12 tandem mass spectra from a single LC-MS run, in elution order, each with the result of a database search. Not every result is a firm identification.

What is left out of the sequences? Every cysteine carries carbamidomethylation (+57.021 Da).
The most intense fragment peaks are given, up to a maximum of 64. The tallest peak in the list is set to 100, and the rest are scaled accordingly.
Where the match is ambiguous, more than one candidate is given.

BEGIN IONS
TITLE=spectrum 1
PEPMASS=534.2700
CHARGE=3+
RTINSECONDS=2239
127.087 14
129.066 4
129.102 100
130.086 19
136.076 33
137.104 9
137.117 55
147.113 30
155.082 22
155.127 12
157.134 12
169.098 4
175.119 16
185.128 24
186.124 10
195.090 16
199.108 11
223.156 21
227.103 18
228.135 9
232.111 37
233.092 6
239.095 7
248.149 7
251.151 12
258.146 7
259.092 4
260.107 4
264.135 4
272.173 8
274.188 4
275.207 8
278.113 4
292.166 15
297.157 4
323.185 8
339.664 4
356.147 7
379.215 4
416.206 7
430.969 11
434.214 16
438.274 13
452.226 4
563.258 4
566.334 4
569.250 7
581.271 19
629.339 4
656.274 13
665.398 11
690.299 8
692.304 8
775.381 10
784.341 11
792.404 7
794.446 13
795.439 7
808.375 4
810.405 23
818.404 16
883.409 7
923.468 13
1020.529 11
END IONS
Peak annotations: y1 147.113, y2 275.207, y3 438.274, y4 566.334, y5 665.398, y6 794.446, y7 923.468, y8 1020.529, b2 195.090, b3 323.185, b4 452.226, b5 581.271, b6++ 339.664, y1-H2O 129.102, y1-NH3 130.086, b4-H2O 434.214, b5-H2O 563.258, int(EEP) 356.147, Imm-Y 136.076
Sequence: HGKEEPEEVQYKK (0.99)
Mods: none
Mass error: -0.7 ppm
Matched intensity: 39%
Protein match: Focadhesin (FOCAD, Q5VW36)
Neutral mass: 1599.788 Da
Residues whose order the peaks leave open: H1-G2

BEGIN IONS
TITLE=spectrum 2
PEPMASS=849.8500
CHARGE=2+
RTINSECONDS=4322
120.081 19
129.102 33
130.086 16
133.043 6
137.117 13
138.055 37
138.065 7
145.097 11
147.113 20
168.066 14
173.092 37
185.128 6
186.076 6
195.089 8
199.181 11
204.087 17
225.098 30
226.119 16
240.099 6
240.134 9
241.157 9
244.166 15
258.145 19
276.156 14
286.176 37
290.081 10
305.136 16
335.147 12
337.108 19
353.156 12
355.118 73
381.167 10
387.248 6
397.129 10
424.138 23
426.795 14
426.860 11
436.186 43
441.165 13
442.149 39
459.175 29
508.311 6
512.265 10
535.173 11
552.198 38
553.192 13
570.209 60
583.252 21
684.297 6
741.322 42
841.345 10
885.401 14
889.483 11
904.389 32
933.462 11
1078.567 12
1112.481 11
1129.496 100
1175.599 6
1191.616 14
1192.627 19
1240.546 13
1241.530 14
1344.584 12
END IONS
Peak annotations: y1 147.113, y2 276.156, y3 436.186, y4 583.252, y5 684.297, y6 741.322, y7 904.389, y9 1129.496, y11 1344.584, b3 355.118, b4 442.149, b5 570.209, y1-H2O 129.102, y1-NH3 130.086, y2-H2O 258.145, y9-NH3 1112.481, b3-H2O 337.108, b4-H2O 424.138, b5-H2O 552.198, a1 133.043, precursor-NH3++ 841.345, int(GH) 195.089, int(HS) 225.098, int(QP) 226.119, int(CE) 290.081, int(HSQ-H2O) 335.147, int(HSQ) 353.156, Imm-F 120.081
Sequence: CGHSQPQYGTFCEK (0.99)
Mods: only the fixed ones
Mass error: -4.2 ppm
Matched intensity: 60%
Protein match: N-sulphoglucosamine sulphohydrolase (SGSH, P51688)
Neutral mass: 1697.685 Da
Residues whose order the peaks leave open: C1-H3, P6-Q7

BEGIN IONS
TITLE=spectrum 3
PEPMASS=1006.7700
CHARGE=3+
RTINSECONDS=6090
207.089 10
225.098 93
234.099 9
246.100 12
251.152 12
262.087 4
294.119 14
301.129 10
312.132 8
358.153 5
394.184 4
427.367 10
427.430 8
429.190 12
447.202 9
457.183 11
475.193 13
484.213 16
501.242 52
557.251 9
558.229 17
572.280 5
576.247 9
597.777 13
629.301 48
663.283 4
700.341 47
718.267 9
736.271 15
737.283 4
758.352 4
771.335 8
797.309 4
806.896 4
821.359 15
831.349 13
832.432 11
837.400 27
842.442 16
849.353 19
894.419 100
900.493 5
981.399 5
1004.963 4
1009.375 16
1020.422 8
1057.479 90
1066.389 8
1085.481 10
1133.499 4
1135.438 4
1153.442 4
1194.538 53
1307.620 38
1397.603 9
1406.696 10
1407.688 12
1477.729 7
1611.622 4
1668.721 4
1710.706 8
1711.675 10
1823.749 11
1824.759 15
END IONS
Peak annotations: y4 501.242, y5 572.280, y6 629.301, y7 700.341, y8 837.400, y9 894.419, y10 1057.479, y11 1194.538, y11++ 597.777, y12 1307.620, y13 1406.696, y14 1477.729, y21++ 1085.481, y26++ 1397.603, b2 225.098, b3 312.132, b4 475.193, b5 576.247, b6 736.271, b7 849.353, b8 1009.375, b10 1153.442, b16 1711.675, b17 1824.759, b18++ 981.399, y4-NH3 484.213, y22-NH3++ 1133.499, b2-H2O 207.089, b3-H2O 294.119, b4-H2O 457.183, b5-H2O 558.229, b6-H2O 718.267, b7-H2O 831.349, b10-H2O 1135.438, a4 447.202, a7 821.359, int(LH) 251.152, int(TC) 262.087, int(HY) 301.129, int(HYG) 358.153, int(YGHA) 429.190, y13 M+1 1407.688
Sequence: HSSYTCICGSGEN[+0.9840]SAVLHYGHAGAPNDR (0.70); alternatively HSSYTCICGSGENSAVLHYGHAGAPNDR selected as M+1 (0.25)
Protein match: Xaa-Pro dipeptidase (PEPD, P12955)
Neutral mass: 3017.288 Da

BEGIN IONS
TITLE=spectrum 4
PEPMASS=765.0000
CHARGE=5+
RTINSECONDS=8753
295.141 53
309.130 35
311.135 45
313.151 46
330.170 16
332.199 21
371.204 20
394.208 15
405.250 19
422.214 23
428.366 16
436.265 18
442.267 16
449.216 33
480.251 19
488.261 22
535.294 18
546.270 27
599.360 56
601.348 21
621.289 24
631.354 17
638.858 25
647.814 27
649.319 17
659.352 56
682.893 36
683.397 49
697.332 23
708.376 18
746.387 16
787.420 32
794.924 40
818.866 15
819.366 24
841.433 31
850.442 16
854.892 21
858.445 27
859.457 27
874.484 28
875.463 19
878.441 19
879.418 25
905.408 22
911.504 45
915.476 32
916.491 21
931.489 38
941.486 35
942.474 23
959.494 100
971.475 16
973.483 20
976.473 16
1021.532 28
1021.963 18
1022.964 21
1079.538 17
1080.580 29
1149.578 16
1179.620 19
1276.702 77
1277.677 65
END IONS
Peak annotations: y3 371.204, y10 1080.580, y12 1276.702, y12++ 638.858, y15++ 794.924, b3 449.216, b4 546.270, b5 659.352, b6 787.420, b6++ 394.208, b7 858.445, b8 959.494, b8++ 480.251, y8-H2O 874.484, y8-NH3 875.463, y16-NH3++ 850.442, y22-H2O++ 1179.620, b8-H2O 941.486, b8-NH3 942.474, a5 631.354, int(PSQ-H2O) 295.141, int(PSQ) 313.151, int(PPPL) 405.250, int(PPPPPL) 599.360
Sequence: RYEPIQATPPPPPLPSQYAQPSQPVTSASLHIHSK selected as M+1 (0.45); alternatively RYEPIQATPPPPPLPSQYAQ[+0.9840]PSQPVTSASLHIHSK (0.30); alternatively RYEPIQATPPPPPLPSQ[+0.9840]YAQPSQPVTSASLHIHSK (0.15)
Protein match: Tight junction protein 1 (TJP1, Q07157)
Neutral mass: 3819.964 Da (M+1 peak)

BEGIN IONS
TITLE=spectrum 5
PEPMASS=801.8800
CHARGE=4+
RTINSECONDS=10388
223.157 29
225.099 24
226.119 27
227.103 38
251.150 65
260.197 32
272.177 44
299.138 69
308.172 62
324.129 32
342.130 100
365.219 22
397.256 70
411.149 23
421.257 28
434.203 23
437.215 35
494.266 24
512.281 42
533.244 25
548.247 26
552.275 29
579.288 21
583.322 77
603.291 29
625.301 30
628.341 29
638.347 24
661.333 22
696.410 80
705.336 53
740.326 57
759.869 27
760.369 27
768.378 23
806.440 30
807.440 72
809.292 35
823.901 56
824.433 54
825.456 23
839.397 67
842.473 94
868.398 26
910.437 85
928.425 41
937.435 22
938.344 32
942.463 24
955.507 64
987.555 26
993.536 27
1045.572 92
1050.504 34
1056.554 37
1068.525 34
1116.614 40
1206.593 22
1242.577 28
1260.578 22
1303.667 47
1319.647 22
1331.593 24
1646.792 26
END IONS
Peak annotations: y2 260.197, y3 397.256, y4 512.281, y5 583.322, y6 696.410, y8 955.507, y9 1056.554, y11 1331.593, b5 705.336, b6 868.398, b8 1068.525, b9++ 603.291, b12++ 759.869, b13 1646.792, b13++ 823.901, y4-H2O 494.266, y7-H2O 806.440, y7-NH3 807.440, b7-H2O 937.435, b8-H2O 1050.504, b15-NH3++ 928.425, a2 299.138, int(ADH) 324.129, int(PED) 342.130, int(LADH) 437.215, b12++ M+1 760.369
Sequence: YYQHLYSIHLAEQPEDCTMQLADHIK selected as M+1 (0.90)
Mods: only the fixed ones
Matched intensity: 45%
Protein match: Dynactin subunit 1 (DCTN1, Q14203)
Neutral mass: 3203.491 Da (M+1 peak)
Residues whose order the peaks leave open: Y1-L5, S7-I8, L10-E12, P14-E15, D16-C17, M19-Q20, I25-K26

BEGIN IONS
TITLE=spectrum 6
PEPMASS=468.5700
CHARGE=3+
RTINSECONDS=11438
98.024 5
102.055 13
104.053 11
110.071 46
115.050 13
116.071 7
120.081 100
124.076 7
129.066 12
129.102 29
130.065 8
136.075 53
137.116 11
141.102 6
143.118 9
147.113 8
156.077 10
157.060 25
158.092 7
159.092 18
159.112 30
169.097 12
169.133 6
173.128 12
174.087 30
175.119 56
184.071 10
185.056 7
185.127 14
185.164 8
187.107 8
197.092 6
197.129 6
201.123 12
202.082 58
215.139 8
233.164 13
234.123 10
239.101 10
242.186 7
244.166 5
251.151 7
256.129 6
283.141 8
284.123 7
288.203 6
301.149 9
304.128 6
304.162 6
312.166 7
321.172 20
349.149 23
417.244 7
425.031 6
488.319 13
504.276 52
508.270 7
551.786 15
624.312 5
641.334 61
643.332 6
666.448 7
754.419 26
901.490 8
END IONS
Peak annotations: y1 175.119, y2 304.162, y3 417.244, y4 504.276, y5 641.334, y5++ 321.172, y6 754.419, y7 901.490, y8++ 508.270, y9++ 551.786, b2 202.082, b3 301.149, y1-NH3 158.092, y5-NH3 624.312, y5-H2O++ 312.166, b2-H2O 184.071, b2-NH3 185.056, b3-H2O 283.141, b3-NH3 284.123, a2 174.087, int(SV-CO) 159.112, int(SV-H2O) 169.097, int(SL-CO) 173.128, int(SV) 187.107, int(SL) 201.123, int(LH) 251.151, int(SNF) 349.149, Imm-E 102.055, Imm-H 110.071, Imm-F 120.081
Sequence: NSVSNFLHSLER selected as M+1 (0.85)
Mods: none
Matched intensity: 64%
Protein match: Acetyl-CoA carboxylase 1 (ACACA, Q13085)
Neutral mass: 1402.688 Da (M+1 peak)
Residues whose order the peaks leave open: N1-S2

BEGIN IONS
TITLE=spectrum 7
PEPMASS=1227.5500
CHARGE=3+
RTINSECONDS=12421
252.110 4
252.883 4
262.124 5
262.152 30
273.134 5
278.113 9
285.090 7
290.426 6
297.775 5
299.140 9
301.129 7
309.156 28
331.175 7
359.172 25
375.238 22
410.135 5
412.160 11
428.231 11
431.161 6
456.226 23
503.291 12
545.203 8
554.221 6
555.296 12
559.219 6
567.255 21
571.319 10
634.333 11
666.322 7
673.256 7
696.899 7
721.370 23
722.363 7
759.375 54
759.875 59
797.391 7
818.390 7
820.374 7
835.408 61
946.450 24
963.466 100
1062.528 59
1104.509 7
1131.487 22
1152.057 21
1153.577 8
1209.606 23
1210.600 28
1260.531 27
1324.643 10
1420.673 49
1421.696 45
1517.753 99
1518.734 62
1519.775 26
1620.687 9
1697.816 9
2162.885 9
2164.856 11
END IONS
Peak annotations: y2 262.152, y3 375.238, y4 503.291, y5 634.333, y6 721.370, y7 835.408, y8 963.466, y9 1062.528, y10 1209.606, y11 1324.643, y12 1421.696, y13 1518.734, y13++ 759.875, b3 278.113, b9 1131.487, b10 1260.531, b18 2162.885, y5-NH3++ 309.156, y7-NH3 818.390, y8-NH3 946.450, int(HN) 252.110, int(YH-CO) 273.134, int(YH) 301.129, y10 M+1 1210.600
Sequence: GGYYYYHNLETQEGGWDEPPN[+0.9840]FVQNSMQLSR (0.50); alternatively GGYYYYHNLETQEGGWDEPPNFVQNSMQLSR selected as M+1 (0.40)
Protein match: Ras GTPase-activating-like protein IQGAP1 (IQGAP1, P46940)
Neutral mass: 3679.628 Da

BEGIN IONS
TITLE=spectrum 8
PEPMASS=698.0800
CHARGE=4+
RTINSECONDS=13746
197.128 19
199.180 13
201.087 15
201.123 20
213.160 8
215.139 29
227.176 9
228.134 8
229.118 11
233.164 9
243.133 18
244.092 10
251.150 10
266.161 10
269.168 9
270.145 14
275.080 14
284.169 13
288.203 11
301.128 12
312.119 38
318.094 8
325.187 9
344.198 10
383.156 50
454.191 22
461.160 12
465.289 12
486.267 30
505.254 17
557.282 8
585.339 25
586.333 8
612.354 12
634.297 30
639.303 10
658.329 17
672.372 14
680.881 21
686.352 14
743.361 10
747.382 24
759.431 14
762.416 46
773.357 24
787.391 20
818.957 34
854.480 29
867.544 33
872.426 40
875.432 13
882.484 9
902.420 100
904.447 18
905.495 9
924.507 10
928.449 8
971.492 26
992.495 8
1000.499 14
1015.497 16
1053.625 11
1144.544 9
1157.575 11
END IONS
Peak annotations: y2 284.169, y4 557.282, y5 658.329, y6 773.357, y7 872.426, y8 971.492, y9 1157.575, b4 486.267, b5 585.339, b6 672.372, b7 787.391, b8 902.420, b9 1015.497, b10 1144.544, y2-H2O 266.161, int(SDD) 318.094, int(CNW) 461.160
Sequence: SRLEVSDDLENVCNWVVDTCLHK selected as M+1 (0.55); alternatively SRLEVSDDLEN[+0.9840]VCNWVVDTCLHK (0.20); alternatively SRLEVSDDLENVCN[+0.9840]WVVDTCLHK (0.15)
Protein match: Protein phosphatase 1B (PPM1B, O75688)
Neutral mass: 2788.291 Da (M+1 peak)

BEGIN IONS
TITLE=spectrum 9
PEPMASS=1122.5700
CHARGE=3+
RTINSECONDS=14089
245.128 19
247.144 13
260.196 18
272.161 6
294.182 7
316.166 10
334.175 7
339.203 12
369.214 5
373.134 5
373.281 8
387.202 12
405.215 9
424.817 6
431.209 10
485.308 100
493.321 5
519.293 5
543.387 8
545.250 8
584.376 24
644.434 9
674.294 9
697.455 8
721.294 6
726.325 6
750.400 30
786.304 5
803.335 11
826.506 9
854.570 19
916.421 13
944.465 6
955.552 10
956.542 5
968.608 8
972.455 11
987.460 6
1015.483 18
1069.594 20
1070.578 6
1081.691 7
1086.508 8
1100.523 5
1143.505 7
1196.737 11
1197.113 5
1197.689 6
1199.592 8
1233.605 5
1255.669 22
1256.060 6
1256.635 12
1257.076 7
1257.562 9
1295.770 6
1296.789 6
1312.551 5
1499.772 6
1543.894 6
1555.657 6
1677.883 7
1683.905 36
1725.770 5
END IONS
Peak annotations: y2 260.196, y3 373.281, y5 543.387, y6 644.434, y8 854.570, y9 968.608, y10 1081.691, y11 1196.737, y12 1295.770, y14 1543.894, y21++ 1197.113, b2 247.144, b3 334.175, b4 405.215, b9 972.455, b14 1555.657, b22++ 1256.060, y22-H2O++ 1256.635, b3-H2O 316.166, b4-H2O 387.202, a9 944.465, int(SAI) 272.161, int(PLTG) 369.214, int(QED) 373.134
Sequence: FVSAIEGMHPNQEDHETFVDINPLTGIILK selected as M+1 (0.90)
Mods: none
Matched intensity: 30%
Protein match: Lysosome membrane protein 2 (SCARB2, Q14108)
Neutral mass: 3364.688 Da (M+1 peak)
Residues whose order the peaks leave open: F1-V2, I5-H9, P10-D14, H15-E16, T17-F18, P23-L24, G26-I27, L29-K30

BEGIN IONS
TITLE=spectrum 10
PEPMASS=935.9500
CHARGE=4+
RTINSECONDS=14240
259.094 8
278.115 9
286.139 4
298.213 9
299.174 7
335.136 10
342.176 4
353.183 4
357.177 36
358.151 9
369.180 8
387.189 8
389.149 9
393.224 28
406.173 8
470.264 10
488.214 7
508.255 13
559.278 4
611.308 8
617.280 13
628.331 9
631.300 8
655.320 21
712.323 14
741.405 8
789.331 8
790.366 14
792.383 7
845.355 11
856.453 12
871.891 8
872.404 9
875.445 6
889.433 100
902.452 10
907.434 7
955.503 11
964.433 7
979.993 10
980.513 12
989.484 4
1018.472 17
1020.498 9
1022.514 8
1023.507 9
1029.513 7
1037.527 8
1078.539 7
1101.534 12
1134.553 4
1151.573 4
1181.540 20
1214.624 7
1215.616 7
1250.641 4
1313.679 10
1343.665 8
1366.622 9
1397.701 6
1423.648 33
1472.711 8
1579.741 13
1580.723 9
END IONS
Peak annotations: y3 393.224, y4 508.255, y5 655.320, y6 792.383, y7 889.433, y8 1018.472, y9 1181.540, y11 1366.622, y12 1423.648, y12++ 712.323, y14 1579.741, y14++ 790.366, y15++ 871.891, y17++ 964.433, y20++ 1134.553, y33++++ 907.434, b3 357.177, b4 470.264, b6 628.331, b7 741.405, b8 856.453, b9 955.503, b12 1214.624, b13 1343.665, b14 1472.711, y7-NH3 872.404, b6-NH3 611.308, int(EE) 259.094, int(NY) 278.115, int(GLD) 286.139, int(QVA) 299.174, int(NYG) 335.136, int(VGGQ) 342.176, int(DLTG) 387.189, int(ANYG) 406.173
Sequence: IQDLTGLDVSTAEELQVANYGVGGQYEPHFDFAR selected as M+1 (0.85)
Mods: none
Matched intensity: 68%
Protein match: Prolyl 4-hydroxylase subunit alpha-1 (P4HA1, P13674)
Neutral mass: 3739.771 Da (M+1 peak)
Residues whose order the peaks leave open: Q2-D3, T5-G6, S10-A12, L15-V17, A18-N19, G21-V22, G24-Q25, F32-R34

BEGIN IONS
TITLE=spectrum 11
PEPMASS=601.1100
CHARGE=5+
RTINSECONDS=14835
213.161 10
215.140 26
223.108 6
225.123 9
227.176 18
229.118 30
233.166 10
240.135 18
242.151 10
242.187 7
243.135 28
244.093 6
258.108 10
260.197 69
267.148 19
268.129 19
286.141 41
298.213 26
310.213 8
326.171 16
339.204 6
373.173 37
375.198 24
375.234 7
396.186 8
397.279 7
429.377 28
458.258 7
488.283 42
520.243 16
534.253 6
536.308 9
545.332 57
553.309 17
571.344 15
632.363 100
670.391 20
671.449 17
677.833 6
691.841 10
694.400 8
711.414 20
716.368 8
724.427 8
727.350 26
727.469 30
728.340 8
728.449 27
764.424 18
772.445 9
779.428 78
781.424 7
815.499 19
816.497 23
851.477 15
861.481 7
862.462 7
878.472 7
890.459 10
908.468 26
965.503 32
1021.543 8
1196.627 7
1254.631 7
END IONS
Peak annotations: y2 260.197, y5 545.332, y6 632.363, y7 779.428, y8 908.468, y9 1021.543, b5 553.309, b6 716.368, b10 1196.627, b12++ 691.841, b13++ 727.350, y2-H2O 242.187, y8-H2O 890.459, int(GEA) 258.108, int(GVE-H2O) 268.129, int(GVE) 286.141, int(SGLD) 373.173
Sequence: KSISHYHETLGEALQGVELEFSGLDIK selected as M+1 (0.55); alternatively KSISHYHETLGEALQ[+0.9840]GVELEFSGLDIK (0.35)
Protein match: Transmembrane 9 superfamily member 3 (TM9SF3, Q9HD45)
Neutral mass: 3000.514 Da (M+1 peak)

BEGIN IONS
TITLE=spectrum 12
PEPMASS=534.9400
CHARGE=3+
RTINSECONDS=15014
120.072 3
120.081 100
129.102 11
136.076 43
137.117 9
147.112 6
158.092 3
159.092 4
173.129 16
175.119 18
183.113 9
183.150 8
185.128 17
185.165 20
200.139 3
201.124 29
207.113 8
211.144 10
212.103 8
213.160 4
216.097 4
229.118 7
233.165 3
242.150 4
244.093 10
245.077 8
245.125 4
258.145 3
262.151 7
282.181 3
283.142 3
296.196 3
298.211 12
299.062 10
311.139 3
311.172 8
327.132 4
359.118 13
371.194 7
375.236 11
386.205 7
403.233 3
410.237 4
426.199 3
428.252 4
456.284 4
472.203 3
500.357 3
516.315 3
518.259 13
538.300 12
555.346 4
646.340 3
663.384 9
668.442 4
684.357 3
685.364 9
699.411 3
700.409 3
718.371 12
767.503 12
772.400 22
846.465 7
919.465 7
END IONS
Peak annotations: y1 175.119, y2 262.151, y3 375.236, y4 538.300, y5 685.364, y6 772.400, y7 919.465, b2 213.160, b6 684.357, y1-NH3 158.092, y2-NH3 245.125, a2 185.165, int(LS-CO) 173.129, int(LS-H2O) 183.113, int(LS) 201.124, int(DQ-CO) 216.097, int(N[+0.9840]I) 229.118, int(DQ) 244.093, int(FY-CO) 283.142, int(FY) 311.139, int(DQN[+0.9840]) 359.118, int(DQN[+0.9840]I) 472.203, Imm-F 120.081, Imm-Y 136.076
Sequence: LVDQN[+0.9840]IFSFYLSR (0.60); alternatively LVDQ[+0.9840]NIFSFYLSR (0.40)
Protein match: Cathepsin D (CTSD, P07339)
Neutral mass: 1601.798 Da

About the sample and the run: Source organism: Homo sapiens. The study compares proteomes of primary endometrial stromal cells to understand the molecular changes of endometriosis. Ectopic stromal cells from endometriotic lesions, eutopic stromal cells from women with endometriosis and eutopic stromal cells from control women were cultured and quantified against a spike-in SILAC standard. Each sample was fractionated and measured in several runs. Experimental condition: material: eutopic endometrial stromal cells; clinical group: control (no endometriosis); method: SILAC spike-in standard, Q Exactive LC-MS/MS. The sample was digested using trypsin. Tandem mass spectra were obtained by HCD.